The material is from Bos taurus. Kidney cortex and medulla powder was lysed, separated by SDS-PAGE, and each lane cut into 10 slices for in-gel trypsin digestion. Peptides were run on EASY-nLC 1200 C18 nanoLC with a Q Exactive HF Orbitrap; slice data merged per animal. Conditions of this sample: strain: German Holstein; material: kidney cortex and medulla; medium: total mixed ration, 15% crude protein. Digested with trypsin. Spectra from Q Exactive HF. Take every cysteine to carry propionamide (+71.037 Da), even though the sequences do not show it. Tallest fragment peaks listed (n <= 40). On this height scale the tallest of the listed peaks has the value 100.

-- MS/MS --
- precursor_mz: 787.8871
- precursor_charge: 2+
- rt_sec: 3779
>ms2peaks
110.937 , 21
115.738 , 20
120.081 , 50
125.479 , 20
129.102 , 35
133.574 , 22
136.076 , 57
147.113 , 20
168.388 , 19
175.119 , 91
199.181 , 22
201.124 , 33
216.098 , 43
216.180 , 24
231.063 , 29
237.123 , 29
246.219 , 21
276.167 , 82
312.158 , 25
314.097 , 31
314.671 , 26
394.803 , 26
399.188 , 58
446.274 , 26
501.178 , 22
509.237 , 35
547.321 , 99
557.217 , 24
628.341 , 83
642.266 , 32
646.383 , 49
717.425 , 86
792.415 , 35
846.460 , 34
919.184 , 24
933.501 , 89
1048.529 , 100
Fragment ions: y1 = 175.119; y4 = 446.274; y5 = 547.321; y6 = 646.383; y7 = 717.425; y8 = 846.460; y9 = 933.501; y10 = 1048.529; b3 = 312.158; b4 = 399.188; b6 = 642.266; b5-H2O = 509.237; int(SL) = 201.124; int(SQ) = 216.098
Shortlist:
1) [Gln->pyro-Glu]-QSLSQDSEAVTSALR (99%)
Chemical formula: C64H107N19O27 | Error: +0.8 ppm | Explained intensity: 52% | Cleavages seen: 10 of 14 | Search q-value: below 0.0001 | Organism: Bos taurus | Stretches of unproven order: Q1-L3, S12-L14